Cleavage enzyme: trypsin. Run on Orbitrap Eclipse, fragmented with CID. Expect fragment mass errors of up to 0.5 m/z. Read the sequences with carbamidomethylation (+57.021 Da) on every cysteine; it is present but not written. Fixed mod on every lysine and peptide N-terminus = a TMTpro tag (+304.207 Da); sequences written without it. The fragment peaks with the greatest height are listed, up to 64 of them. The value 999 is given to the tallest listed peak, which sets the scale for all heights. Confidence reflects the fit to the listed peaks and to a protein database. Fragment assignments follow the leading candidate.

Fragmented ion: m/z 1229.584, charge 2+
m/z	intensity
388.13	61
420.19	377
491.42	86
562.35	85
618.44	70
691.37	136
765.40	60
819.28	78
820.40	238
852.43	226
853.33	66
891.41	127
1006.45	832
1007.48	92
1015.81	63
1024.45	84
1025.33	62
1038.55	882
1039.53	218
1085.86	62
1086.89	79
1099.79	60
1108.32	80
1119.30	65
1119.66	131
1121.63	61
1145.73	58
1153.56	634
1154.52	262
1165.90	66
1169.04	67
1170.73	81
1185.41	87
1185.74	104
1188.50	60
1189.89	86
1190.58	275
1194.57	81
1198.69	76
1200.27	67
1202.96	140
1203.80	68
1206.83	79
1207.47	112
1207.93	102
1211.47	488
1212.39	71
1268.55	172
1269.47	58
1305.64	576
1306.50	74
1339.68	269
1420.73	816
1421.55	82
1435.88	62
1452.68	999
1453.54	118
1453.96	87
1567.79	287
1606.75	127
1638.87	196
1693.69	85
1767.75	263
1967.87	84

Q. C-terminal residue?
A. Arginine, i.e. R.

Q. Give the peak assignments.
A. 388.13 [y4], 618.44 [y6], 765.40 [y7], 852.43 [y8], 1038.55 [y10], 1153.56 [y11], 1268.55 [y12], 1339.68 [y13], 1452.68 [y14], 1567.79 [y15], 1638.87 [y16], 1767.75 [y17], 1967.87 [y19], 420.19 [b1], 491.42 [b2], 562.35 [b3], 691.37 [b4], 820.40 [b5], 891.41 [b6], 1006.45 [b7], 1119.66 [b8], 1190.58 [b9], 1305.64 [b10], 1420.73 [b11], 1606.75 [b13], 1693.69 [b14], 853.33 [y8 isotope], 1007.48 [b7 isotope], 1039.53 [y10 isotope], 1154.52 [y11 isotope], 1269.47 [y12 isotope], 1306.50 [b10 isotope], 1421.55 [b11 isotope], 1453.54 [y14 isotope]

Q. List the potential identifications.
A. DAAEEADLADDSVSFTEGVGR
Confidence: almost certain, 99%

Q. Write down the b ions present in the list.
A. b1, b2, b3, b4, b5, b6, b7, b8, b9, b10, b11, b13 and b14.

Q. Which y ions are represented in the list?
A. y4, y6, y7, y8, y10, y11, y12, y13, y14, y15, y16, y17 and y19.

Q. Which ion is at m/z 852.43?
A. m/z 852.43 = y8; the last 8 residues (SFTEGVGR), charge 1+.

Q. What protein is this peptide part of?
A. Uncharacterized protein (KY5_6033, A0A291QH70), residues 214 to 234.